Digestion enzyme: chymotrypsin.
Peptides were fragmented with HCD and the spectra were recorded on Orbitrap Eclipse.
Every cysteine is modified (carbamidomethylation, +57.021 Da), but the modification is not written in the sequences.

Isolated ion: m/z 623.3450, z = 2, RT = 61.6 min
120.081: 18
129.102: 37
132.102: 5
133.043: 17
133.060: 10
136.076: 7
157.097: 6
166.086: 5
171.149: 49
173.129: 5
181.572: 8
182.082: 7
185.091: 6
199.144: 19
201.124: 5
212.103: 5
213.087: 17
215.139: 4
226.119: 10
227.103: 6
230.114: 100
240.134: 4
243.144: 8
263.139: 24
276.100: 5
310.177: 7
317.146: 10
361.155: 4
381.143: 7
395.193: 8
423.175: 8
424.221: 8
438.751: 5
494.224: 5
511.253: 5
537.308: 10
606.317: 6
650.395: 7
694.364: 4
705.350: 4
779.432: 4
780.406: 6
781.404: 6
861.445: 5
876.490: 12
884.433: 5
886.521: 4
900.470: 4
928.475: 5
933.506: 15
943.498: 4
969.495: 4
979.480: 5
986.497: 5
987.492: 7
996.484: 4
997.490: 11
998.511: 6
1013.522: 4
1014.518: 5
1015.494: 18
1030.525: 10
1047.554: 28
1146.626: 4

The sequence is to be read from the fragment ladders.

Precursor m/z = 623.3450, charge = 2+, neutral mass = 1244.675 Da.

The y series is read from the C-terminus and starts from water plus a proton (19.018):
y1 182.082: +163.064 = Y
y2 310.177: +128.095 = K
y3 424.221: +114.044 = N
y4 537.308: +113.087 = L/I
y5 650.395: +113.087 = L/I
y6 779.432: +129.037 = E
y7 876.490: +97.058 = P
y8 933.506: +57.016 = G
y9 1047.554: +114.048 = N
y10 1146.626: +99.072 = V
The whole peptide (MH+) lies 99.06 above the last y ion, matching V

With a calculated mass of 1244.676 Da, VVNGPEILNKY is the matched peptide. Telling L from I takes more than these masses.

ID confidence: very high
Fragment annotation: y1 (182.082), y2 (310.177), y3 (424.221), y4 (537.308), y5 (650.395), y6 (779.432), y7 (876.490), y7^2+ (438.751), y8 (933.506), y9 (1047.554), y10 (1146.626), b2 (199.144), y9-NH3 (1030.525), a2 (171.149), Imm-Y (136.076)